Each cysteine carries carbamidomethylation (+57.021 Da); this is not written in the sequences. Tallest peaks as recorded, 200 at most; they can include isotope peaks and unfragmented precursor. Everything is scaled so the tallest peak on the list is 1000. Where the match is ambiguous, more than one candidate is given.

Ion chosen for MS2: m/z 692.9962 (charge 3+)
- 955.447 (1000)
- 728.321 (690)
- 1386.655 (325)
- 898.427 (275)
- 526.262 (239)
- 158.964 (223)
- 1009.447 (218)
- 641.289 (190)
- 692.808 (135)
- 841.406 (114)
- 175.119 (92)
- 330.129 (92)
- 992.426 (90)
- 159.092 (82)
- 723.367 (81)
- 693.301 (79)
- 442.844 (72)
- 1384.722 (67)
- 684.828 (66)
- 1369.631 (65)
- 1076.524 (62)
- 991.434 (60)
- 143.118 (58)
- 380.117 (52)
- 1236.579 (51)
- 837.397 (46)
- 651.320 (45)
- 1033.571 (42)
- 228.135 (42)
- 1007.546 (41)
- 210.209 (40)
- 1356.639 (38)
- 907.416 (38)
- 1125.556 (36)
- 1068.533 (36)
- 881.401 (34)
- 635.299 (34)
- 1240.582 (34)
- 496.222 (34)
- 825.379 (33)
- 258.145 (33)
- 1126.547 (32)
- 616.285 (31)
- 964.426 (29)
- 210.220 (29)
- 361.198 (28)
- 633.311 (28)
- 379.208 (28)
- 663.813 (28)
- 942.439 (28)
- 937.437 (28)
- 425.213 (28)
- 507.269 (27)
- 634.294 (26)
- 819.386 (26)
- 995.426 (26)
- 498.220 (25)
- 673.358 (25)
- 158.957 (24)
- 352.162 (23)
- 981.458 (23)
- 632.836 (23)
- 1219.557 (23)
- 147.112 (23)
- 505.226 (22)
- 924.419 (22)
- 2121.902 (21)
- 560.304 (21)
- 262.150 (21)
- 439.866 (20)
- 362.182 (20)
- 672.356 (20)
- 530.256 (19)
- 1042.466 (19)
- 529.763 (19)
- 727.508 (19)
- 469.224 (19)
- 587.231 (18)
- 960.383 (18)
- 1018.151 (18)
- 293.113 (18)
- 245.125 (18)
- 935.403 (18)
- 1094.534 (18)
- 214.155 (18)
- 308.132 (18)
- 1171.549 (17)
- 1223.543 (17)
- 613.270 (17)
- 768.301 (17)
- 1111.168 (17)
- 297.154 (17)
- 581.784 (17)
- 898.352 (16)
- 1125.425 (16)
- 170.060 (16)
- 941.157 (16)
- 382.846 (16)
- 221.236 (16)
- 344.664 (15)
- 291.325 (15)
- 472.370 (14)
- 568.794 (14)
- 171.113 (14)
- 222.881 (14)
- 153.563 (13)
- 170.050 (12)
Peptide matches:
1. QIHQGSWN(+0.98)GIGGLSDTYSR, confident, 99%
Modified residues: deamidation on N8; Calculated mass: 2075.9661 Da; Matched intensity: 61%; Source protein: Peptide/opine/nickel ABC uptake transporter, substrate-binding protein (NVIE_016160, A0A060HK31); Precursor neutral mass: 2075.967 Da; Residues the ladder does not order: Q1-H3, G5-S6
Fragment ions: y1 +R 175.119, y2 +S 262.150, y3 +Y 425.213, y4 +T 526.262, y5 +D 641.289, y6 +S 728.321, y7 +L 841.406, y8 +G 898.427, y9 +G 955.447, y10 +I 1068.533, y11 +G 1125.556, y12 +N(+0.98) 1240.582, b3 +QIH 379.208, b4 +Q 507.269, b6 +GS 651.320, b7 +W 837.397, b9 +N(+0.98)G 1009.447, b9²⁺ 505.226, b12 +IGG 1236.579, y2-NH3 245.125, y8-NH3 881.401, y9-H2O 937.437, y9-H2O²⁺ 469.224, y12-NH3 1223.543, b3-H2O 361.198, b3-NH3 362.182, b6-H2O 633.311, b6-NH3 634.294, b7-H2O 819.386, b8-NH3 935.403, b9-H2O 991.434, b9-NH3 992.426, b9-H2O²⁺ 496.222, b12-NH3 1219.557, a2 214.155, a9 981.458, int. GI-CO 143.118, int. GI 171.113, int. GIG 228.135, int. GLS 258.145, imm. W 159.092

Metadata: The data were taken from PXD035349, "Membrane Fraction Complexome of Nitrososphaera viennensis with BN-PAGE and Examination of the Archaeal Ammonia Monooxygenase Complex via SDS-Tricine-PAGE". The sample was obtained from Nitrososphaera viennensis EN76. The study characterises the membrane protein complexes of the ammonia-oxidizing archaeon Nitrososphaera viennensis to determine the subunit composition of the ammonia monooxygenase (AMO) complex. Membrane proteins from bioreactor-grown cells were separated by blue native PAGE, and gel bands were analysed by proteomics. The main AMO band was further resolved by SDS-Tricine-PAGE, and an AmoC band was digested with trypsin, chymotrypsin or GluC to distinguish AmoC homologs. Sample details: strain: EN76; material: membrane fraction; medium: freshwater medium with ammonium chloride and pyruvate; setting: continuous bioreactor culture; extract: n-dodecyl-beta-D-maltoside solubilised membrane proteins, gel bands. Digestion enzyme: trypsin. The instrument used was Q Exactive HF. Peaks come from MaxQuant's processed lists, in which most multiply charged fragments are given as 1+.